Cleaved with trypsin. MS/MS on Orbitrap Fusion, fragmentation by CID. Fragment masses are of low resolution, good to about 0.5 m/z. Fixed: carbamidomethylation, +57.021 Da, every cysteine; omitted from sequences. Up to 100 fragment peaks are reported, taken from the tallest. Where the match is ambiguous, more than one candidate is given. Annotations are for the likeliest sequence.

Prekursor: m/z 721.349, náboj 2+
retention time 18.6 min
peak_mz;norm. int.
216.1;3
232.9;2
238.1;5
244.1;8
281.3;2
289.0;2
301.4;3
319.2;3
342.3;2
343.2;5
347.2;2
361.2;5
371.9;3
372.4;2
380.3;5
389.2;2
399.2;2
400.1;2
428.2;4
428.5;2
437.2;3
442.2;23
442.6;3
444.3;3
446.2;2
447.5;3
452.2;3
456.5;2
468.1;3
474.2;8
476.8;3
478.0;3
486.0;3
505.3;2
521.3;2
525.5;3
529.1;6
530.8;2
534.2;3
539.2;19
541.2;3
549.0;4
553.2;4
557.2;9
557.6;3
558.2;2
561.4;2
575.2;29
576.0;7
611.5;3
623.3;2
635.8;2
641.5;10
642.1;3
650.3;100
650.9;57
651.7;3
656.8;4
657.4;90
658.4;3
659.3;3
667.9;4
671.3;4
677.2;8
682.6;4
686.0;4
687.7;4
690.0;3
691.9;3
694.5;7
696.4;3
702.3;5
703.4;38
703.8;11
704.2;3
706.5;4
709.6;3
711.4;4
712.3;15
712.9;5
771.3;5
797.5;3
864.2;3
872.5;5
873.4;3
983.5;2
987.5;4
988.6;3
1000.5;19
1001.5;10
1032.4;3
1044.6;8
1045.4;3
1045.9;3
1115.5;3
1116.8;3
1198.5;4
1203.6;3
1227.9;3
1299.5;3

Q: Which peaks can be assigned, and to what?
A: 380.3 (b5-H2O), 442.2 (y4), 641.5 (y13-H2O++), 650.3 (y13++), 671.3 (y6), 712.3 (p-H2O++), 771.3 (b9), 983.5 (b11-NH3), 987.5 (y9), 988.6 (y9 13C), 1000.5 (b11), 1001.5 (b11 13C), 1044.6 (y10), 1198.5 (b13)

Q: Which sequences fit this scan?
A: AAPSAGDNSTQPTPK
Certainty: 90%
Close rivals: none

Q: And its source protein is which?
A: ubiquitinyl hydrolase 1 (AB1Y20_014561, A0AB34IED0), residues 219 to 233.

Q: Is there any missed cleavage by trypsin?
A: It has none.

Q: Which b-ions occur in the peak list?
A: b9, b11 and b13.